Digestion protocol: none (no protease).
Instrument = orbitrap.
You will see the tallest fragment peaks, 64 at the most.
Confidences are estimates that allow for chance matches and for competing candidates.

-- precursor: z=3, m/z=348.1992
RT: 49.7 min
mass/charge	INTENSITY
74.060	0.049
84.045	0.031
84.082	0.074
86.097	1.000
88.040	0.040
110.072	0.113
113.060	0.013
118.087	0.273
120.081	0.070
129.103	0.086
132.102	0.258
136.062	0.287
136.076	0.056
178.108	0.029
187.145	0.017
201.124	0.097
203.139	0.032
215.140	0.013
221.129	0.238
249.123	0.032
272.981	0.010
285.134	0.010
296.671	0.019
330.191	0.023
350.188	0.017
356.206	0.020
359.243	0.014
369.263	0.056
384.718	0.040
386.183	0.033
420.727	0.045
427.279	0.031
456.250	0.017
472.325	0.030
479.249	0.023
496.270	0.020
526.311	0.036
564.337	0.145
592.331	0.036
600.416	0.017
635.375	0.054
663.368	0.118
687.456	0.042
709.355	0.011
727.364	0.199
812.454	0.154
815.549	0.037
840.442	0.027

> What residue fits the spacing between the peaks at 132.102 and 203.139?
Measured gap 71.037 versus residue mass 71.037: a match to alanine (A).

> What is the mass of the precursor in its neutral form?
Computed: 1041.576 Da. Method: (m/z − 1.00728) × 3.

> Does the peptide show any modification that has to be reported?
No reportable modification.

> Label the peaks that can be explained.
132.102 (y1), 203.139 (y2), 249.123 (b2), 386.183 (b3), 727.364 (b6), 840.442 (b7), 420.727 (b7++), 456.250 (b8++), 709.355 (b6-H2O), 74.060 (a1), 221.129 (a2), 812.454 (a7), 285.134 (internal FH), 479.249 (internal HQRG), 84.045 (imm. Q-NH3), 86.097 (imm. L/I), 110.072 (imm. H), 120.081 (imm. F)

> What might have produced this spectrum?
#1 TFHQRGIAL 0.95
Looks chimeric with: DIKSKIRAL, charge 3, m/z 348.56; its peaks: 359.243 (y3), 472.325 (y4), 600.416 (y5), 687.456 (y6), 815.549 (y7)